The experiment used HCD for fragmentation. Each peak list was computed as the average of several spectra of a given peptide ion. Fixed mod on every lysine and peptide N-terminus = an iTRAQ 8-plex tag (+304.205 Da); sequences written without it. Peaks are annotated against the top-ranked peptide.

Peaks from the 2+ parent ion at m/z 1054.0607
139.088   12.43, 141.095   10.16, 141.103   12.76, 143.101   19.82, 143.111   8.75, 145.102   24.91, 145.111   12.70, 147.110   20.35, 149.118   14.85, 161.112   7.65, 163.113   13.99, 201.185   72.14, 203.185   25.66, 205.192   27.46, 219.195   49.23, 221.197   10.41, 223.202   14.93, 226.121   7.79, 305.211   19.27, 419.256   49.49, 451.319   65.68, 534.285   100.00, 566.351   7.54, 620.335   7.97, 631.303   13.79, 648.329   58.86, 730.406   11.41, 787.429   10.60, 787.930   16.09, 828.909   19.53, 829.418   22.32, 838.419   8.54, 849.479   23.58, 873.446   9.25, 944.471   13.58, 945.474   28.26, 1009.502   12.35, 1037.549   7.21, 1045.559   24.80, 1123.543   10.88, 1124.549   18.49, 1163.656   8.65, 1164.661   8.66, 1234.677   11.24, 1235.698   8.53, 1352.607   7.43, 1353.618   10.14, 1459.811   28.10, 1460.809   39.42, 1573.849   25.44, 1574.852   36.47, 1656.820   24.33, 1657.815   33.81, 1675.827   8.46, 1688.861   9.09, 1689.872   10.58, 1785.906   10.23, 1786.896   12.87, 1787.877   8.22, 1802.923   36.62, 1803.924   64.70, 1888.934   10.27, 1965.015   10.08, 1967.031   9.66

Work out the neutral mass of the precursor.
2106.107 Da, obtained as 2 × (m/z − 1.00728).

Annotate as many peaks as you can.
y1 +K: 451.319
y2 +D: 566.351
y4 +PW: 849.479
y7 +ASR: 1163.656
y8 +A: 1234.677
y10 +PQ: 1459.811
y10++: 730.406
y11 +N: 1573.849
y11++: 787.429
y12 +D: 1688.861
b1 +N: 419.256
b2 +D: 534.285
b3 +N: 648.329
b5 +PQ: 873.446
b6 +A: 944.471
b12: 1656.820
b12++: 828.909
b3-NH3: 631.303
a3: 620.335
prec-NH3++: 1045.559
intact tag: 305.211
y11++ 13C: 787.930
b12++ 13C: 829.418
y7 13C: 1164.661
y8 13C: 1235.698
y10 13C: 1460.809
y11 13C: 1574.852
b12 13C: 1657.815
y12 13C: 1689.872

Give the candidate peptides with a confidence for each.
NDNPQAASRPWDK (0.99)

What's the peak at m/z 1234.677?
The ion at m/z 1234.677 is y8, corresponding to the last 8 residues (AASRPWDK), charge 1+.

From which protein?
3-oxoacyl-[acyl-carrier-protein] synthase 2 (fabF, P0AAI5), residues 213 to 225.

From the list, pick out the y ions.
y1, y2, y4, y7, y8, y10, y11 and y12.

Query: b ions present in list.
b1, b2, b3, b5, b6 and b12.